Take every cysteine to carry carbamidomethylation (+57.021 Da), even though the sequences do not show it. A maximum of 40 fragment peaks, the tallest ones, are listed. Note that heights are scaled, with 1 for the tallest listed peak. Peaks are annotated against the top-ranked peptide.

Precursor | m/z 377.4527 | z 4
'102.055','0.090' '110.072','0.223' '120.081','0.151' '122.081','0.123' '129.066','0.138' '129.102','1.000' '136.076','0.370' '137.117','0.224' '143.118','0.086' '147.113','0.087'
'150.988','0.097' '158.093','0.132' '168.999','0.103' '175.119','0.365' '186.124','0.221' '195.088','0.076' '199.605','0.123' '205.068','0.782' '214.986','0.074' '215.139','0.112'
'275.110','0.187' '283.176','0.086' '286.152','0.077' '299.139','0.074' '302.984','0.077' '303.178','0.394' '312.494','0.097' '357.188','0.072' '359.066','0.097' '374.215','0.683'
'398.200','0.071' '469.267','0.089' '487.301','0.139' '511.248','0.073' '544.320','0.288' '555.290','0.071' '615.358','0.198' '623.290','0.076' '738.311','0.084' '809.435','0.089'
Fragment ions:
y1+	175.119
y3+	303.178
y4+	374.215
y5+	487.301
y6+	544.320
y7+	615.358
y9+	809.435
y10++	469.267
y12++	555.290
b3+	283.176
b4+	398.200
b4++	199.605
y1-NH3+	158.093
y3-NH3+	286.152
y4-NH3+	357.188
internal AG	129.066
internal GK	186.124
internal GH	195.088
imm. H	110.072
Sequences that fit:
1) PGKN(deam)GDKGHAGLAGAR 99%
PTMs: deamidation on N4
Formula: C62H103N23O21
Calculated monoisotopic mass: 1505.7699 Da
Precursor mass error: +7.8 ppm
Source protein: Collagen alpha-2(I) chain (COL1A2, P08123)
Position in protein: 504-519

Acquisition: Organism: Homo sapiens. Experimental condition: material: breast tumour tissue (FFPE) spiked with super-SILAC mix. The fragments were produced by HCD.